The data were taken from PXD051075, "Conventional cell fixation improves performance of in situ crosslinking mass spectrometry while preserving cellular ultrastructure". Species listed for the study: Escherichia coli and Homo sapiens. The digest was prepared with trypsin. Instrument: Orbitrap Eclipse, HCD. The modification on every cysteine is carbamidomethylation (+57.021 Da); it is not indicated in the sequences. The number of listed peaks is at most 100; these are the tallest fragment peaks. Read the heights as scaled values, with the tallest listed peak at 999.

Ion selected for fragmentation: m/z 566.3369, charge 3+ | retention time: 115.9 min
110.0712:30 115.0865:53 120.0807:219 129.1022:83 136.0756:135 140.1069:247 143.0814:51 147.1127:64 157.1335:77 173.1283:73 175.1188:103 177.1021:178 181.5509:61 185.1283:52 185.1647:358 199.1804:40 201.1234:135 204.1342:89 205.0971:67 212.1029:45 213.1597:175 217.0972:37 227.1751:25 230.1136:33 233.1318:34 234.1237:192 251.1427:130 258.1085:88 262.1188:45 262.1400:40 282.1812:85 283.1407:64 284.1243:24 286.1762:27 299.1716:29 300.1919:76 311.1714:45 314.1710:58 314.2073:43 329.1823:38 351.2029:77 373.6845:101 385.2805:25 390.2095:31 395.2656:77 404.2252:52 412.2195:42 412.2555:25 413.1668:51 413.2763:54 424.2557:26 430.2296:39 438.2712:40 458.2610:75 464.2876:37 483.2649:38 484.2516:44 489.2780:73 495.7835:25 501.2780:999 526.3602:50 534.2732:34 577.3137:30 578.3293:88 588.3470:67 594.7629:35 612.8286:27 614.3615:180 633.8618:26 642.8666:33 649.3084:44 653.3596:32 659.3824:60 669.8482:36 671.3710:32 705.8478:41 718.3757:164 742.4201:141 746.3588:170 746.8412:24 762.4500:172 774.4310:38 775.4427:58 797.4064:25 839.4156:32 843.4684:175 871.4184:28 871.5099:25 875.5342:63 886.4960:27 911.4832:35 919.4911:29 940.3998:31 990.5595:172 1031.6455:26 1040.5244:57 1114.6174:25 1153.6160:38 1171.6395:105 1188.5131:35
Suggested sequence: LVSLIGSK(prop)TQIPTQR
Estimated confidence: 0.90
Chemical formula: C75H133N21O23 | Theoretical neutral mass: 1695.9883 Da | Intensity explained: 40% | Cleavages seen: 11 of 14 | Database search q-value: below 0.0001 | Neutral mass: 1695.989 Da
What each peak is: y1 (175.1188), a2 (185.1647), b2 (213.1597), y4^2 (251.1427), b3-H2O (282.1812), y5-NH3^2 (299.1716), b3 (300.1919), internal-GSK(prop)-H2O (311.1714), internal-SLI (314.2073), internal-GSK(prop) (329.1823), a4 (385.2805), b4-H2O (395.2656), y3 (404.2252), b4 (413.2763), internal-GSK(prop)T (430.2296), y4-H2O (483.2649), y4-NH3 (484.2516), y4 (501.2780), b5 (526.3602), y10-H2O^2 (577.3137), y5 (614.3615), y11-H2O^2 (633.8618), y11^2 (642.8666), y6 (742.4201), y7 (843.4684), y9 (1114.6174), y10 (1171.6395)